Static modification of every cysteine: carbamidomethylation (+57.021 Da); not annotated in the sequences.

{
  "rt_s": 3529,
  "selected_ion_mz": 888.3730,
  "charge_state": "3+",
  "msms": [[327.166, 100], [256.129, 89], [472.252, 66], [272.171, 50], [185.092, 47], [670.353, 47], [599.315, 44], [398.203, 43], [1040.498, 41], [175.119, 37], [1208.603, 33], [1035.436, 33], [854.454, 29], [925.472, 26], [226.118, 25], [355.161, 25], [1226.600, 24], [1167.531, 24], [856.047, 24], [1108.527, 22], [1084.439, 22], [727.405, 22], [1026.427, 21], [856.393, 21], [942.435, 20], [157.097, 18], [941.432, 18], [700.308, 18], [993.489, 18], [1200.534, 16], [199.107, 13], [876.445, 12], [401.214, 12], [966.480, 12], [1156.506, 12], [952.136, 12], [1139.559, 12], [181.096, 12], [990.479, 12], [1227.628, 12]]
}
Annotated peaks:
  175.119 y1
  401.214 y3
  472.252 y4
  941.432 y9
  1167.531 y11
  942.435 y9 13C
Candidate peptides: {"AAAAAVGPGLGS[+79.9663]GPGDS[+79.9663]PEGPEADAPER": 0.60, "something else": 0.40}
Observed mass: 2662.097 Da

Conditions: Material from Mus musculus was analysed. Experimental condition: strain: C57; material: sensorimotor cortex homogenate; treatment: alpha-synuclein preformed fibrils; time: 3 months post-injection; extract: phosphopeptide enrichment (PolyMAC). The digesting enzyme was trypsin. Instrument: Orbitrap Fusion Lumos, HCD.